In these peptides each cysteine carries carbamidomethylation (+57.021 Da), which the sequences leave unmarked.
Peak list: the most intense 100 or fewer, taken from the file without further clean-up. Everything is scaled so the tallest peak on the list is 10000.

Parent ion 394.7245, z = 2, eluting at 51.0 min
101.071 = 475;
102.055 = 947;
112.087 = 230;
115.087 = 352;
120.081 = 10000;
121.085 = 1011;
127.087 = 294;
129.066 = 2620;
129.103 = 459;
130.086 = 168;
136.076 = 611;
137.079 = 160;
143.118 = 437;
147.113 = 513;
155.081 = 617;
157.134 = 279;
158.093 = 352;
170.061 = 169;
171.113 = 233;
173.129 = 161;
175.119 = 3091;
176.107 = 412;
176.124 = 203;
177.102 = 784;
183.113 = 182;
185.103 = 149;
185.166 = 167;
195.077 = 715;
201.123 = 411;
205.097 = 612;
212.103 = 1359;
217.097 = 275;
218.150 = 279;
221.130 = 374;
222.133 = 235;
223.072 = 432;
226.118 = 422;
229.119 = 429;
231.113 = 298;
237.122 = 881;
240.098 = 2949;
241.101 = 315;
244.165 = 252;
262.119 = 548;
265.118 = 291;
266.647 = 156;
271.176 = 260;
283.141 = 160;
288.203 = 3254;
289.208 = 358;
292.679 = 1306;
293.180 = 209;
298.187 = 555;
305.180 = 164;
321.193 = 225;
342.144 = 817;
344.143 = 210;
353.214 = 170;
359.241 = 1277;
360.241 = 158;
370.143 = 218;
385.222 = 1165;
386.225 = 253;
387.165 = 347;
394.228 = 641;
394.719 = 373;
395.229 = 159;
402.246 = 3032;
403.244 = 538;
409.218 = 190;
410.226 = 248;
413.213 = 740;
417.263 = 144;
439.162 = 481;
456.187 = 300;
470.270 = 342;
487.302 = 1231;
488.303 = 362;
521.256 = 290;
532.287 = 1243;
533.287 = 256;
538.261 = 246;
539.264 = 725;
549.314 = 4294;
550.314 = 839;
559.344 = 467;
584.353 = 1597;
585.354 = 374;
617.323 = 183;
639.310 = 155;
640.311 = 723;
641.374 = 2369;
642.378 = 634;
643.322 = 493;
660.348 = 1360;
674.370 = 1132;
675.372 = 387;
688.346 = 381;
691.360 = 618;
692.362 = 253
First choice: FGPQAIR - 0.98
Mods: none
Formula: C36H57N11O9
Precursor mass error: +0.5 ppm
Share of listed intensity explained: 41%
Backbone bonds with an ion: 6 of 6
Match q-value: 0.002
Observed mass: 787.434 Da
Ion assignments: 120.081 = Imm-F, 288.203 = y2, 175.119 = y1, 641.374 = y6, 584.353 = y5, 292.679 = y5^2, 359.241 = y3, 487.302 = y4, 121.085 = Imm-F 13C, 177.102 = a2, 642.378 = y6 13C, 205.097 = b2, 101.071 = Imm-Q, 585.354 = y5 13C, 488.303 = y4 13C, 289.208 = y2 13C, 158.093 = y1-NH3, 470.270 = y4-NH3, 271.176 = y2-NH3, 112.087 = Imm-R-NH3, 321.193 = y6^2, 293.180 = y5^2 13C, 176.124 = y1 13C, 283.141 = internal GPQ

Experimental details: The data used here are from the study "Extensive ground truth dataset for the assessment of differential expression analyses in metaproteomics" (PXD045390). Digestion protease: trypsin. The instrument in this experiment was Orbitrap Exploris 480; ions were fragmented by HCD.